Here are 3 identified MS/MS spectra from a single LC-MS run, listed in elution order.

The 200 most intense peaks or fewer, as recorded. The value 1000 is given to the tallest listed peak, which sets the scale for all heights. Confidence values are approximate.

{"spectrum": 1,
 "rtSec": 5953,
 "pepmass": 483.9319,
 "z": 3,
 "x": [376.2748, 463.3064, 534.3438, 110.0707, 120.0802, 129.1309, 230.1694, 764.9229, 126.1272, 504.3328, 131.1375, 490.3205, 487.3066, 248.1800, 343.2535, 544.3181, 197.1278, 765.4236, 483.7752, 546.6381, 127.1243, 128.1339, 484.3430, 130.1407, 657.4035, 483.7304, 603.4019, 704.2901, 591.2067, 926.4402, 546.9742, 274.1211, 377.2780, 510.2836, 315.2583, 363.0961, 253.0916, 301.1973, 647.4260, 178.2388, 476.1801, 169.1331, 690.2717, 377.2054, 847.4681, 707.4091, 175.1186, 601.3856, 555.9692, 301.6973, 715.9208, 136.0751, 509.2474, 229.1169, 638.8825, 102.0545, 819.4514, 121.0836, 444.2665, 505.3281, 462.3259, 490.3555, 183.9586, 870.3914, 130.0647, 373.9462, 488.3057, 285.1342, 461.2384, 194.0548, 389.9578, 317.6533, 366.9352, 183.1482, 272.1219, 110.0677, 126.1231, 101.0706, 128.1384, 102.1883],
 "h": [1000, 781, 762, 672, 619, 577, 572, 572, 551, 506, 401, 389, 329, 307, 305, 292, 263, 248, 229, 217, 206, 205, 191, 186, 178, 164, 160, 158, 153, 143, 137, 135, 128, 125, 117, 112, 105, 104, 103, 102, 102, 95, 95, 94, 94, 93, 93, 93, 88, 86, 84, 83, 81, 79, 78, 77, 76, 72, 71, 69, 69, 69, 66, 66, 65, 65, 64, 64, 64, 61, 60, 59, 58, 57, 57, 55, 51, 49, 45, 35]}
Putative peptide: IC(+57.02)SDLDVLASK(+229.16) (very strong, 99%)
Formula: C59[13C]4H109N14[15N]O21S | Theoretical neutral mass: 1448.7748 Da | Mass error: -0.6 ppm | Explained intensity: 39% | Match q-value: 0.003 | Protein's organism: Felis catus
Assignments:
376.2748 → y(1)
463.3064 → y(2)
534.3438 → y(3)
647.4260 → y(4)
274.1211 → b(2)
476.1801 → b(4)
704.2901 → b(6)
363.0961 → internal-C(+57.02)SD
230.1694 → tag ion
126.1231 → reporter ion
126.1272 → reporter ion
127.1243 → reporter ion
128.1339 → reporter ion
128.1384 → reporter ion
129.1309 → reporter ion
130.1407 → reporter ion
131.1375 → reporter ion
377.2780 → y(1) 13C

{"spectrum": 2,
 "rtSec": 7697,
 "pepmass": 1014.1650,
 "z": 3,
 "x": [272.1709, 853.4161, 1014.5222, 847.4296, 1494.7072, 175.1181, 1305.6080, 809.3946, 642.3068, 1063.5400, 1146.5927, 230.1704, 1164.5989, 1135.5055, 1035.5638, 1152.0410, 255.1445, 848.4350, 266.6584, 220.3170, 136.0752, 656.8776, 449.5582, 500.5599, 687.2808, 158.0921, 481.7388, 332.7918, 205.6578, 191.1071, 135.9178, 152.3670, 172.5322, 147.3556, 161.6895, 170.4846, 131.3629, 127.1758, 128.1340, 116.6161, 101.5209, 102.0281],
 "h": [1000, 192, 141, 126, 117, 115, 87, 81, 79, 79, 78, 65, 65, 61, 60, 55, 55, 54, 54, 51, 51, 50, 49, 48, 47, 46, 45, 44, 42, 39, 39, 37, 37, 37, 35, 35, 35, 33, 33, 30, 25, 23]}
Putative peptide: VYADRFTPLTNTDVAAGLC(+57.02)QPYLSDPR (strong, 90%)
Formula: C134H206N36O43S | Theoretical neutral mass: 3039.4760 Da | Mass error: -0.9 ppm | Explained intensity: 66% | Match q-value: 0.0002 | Protein's organism: Felis catus
Assignments:
175.1181 → y(1)
272.1709 → y(2)
847.4296 → y(7)
1135.5055 → y(9)
1305.6080 → y(11)
853.4161 → b(7)
1063.5400 → b(9)
1164.5989 → b(10)
1494.7072 → b(13)
158.0921 → y(1)-NH3
255.1445 → y(2)-NH3
1146.5927 → b(10)-H2O
1035.5638 → a(9)
642.3068 → internal-PLTNTD
136.0752 → imm(Y)
128.1340 → reporter ion
848.4350 → y(7) 13C

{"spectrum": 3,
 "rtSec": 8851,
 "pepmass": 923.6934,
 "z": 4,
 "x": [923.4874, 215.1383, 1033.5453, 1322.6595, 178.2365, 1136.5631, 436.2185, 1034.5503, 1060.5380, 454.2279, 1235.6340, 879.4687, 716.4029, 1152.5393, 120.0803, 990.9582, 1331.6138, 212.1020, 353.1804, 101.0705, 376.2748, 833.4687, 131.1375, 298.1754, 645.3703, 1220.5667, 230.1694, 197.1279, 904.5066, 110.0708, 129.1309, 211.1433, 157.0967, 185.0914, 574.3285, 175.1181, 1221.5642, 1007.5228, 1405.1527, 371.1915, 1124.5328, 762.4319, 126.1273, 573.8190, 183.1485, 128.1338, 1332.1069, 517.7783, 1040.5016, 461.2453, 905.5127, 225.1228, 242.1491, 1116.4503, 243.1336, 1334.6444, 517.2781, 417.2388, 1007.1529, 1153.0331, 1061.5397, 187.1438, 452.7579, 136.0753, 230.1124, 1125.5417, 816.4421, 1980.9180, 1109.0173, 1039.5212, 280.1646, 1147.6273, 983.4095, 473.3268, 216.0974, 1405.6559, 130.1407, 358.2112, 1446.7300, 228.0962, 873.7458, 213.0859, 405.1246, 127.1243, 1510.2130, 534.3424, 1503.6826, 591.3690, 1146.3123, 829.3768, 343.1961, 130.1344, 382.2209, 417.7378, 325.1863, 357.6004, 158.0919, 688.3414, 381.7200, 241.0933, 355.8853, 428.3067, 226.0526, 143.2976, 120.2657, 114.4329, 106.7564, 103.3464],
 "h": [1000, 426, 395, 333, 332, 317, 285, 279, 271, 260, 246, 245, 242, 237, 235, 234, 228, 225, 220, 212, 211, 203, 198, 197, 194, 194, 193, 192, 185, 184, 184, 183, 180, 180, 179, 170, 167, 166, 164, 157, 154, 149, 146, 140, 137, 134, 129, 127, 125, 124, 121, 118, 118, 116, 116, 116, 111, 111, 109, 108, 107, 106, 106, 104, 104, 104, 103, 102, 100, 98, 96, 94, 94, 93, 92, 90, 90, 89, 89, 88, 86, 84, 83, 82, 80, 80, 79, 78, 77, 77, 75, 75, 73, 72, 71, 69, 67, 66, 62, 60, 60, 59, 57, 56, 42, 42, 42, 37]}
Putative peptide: (+229.16)-VVYGGGAAEISC(+57.02)ALAVSQEADQC(+57.02)PTLEQYAM(+15.99)R isolated at M+2 (strong, 90%)
Formula: C153[13C]4H250N41[15N]O54S3 | Theoretical neutral mass: 3688.7374 Da | Explained intensity: 26% | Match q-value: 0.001
Assignments:
175.1181 → y(1)
1124.5328 → y(9)
428.3067 → b(2)
591.3690 → b(3)
762.4319 → b(6)
833.4687 → b(7)
904.5066 → b(8)
1033.5453 → b(9)
158.0919 → y(1)-NH3
1060.5380 → y(9)-CH4SO
1220.5667 → y(10)-CH4SO
1446.7300 → b(13)-H2O
101.0705 → imm(Q)
136.0753 → imm(Y)
230.1694 → tag ion
126.1273 → reporter ion
127.1243 → reporter ion
128.1338 → reporter ion
129.1309 → reporter ion
130.1344 → reporter ion
130.1407 → reporter ion
131.1375 → reporter ion
905.5127 → b(8) 13C
1034.5503 → b(9) 13C
1061.5397 → y(9)-CH4SO 13C
1125.5417 → y(9) 13C
1221.5642 → y(10)-CH4SO 13C

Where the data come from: Biological source: Felis catus. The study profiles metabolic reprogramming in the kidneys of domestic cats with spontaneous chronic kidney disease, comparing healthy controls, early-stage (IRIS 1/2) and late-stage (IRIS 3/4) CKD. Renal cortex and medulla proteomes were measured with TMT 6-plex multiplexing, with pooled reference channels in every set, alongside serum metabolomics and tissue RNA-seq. Sample conditions: material: kidney cortex. Digest: trypsin. Spectra from Orbitrap Fusion Lumos.